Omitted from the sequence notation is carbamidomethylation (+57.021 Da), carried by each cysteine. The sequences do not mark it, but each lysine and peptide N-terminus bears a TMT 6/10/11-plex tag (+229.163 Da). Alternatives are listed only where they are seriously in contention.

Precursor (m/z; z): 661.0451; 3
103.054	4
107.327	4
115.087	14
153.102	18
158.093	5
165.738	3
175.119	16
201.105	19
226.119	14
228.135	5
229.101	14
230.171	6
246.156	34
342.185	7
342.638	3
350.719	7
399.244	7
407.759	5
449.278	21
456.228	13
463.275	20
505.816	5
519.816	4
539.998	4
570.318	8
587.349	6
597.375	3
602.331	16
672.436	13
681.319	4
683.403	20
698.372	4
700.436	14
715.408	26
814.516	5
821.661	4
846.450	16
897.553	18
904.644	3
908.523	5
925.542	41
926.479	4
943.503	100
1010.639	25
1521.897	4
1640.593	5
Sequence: RNSLPQIPMLNLEAR [0.99]
Modifications: only the fixed ones
Formula: C83[13C]4H150N25[15N]O24S
Monoisotopic mass: 1980.1142 Da
Precursor error: -0.3 ppm
Matched intensity: 77%
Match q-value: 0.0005
Source protein: Protein-tyrosine kinase 2-beta (PTK2B, Q14289)
Location: 373-387
Taxon: Homo sapiens
Annotation: y1+ at 175.119; y2+ at 246.156; y5+ at 602.331; y6+ at 715.408; y7+ at 846.450; y8+ at 943.503; b3+ at 587.349; b4+ at 700.436; b4++ at 350.719; b5++ at 399.244; b6+ at 925.542; b6++ at 463.275; b7++ at 519.816; y1-NH3+ at 158.093; y8-NH3+ at 926.479; b3-NH3+ at 570.318; b4-NH3+ at 683.403; b6-NH3+ at 908.523; a4+ at 672.436; a6+ at 897.553; internal PM-CO at 201.105; internal PQ at 226.119; internal LN at 228.135; internal PM at 229.101; internal IPM at 342.185; internal PMLN at 456.228; whole tag at 230.171

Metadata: The sample material stems from Homo sapiens. Sample details: material: lysate mix of HEK293, K-562, HepG2 cells and placenta; method: kinobeads pull-down, TMT labelled. Cleaved with trypsin.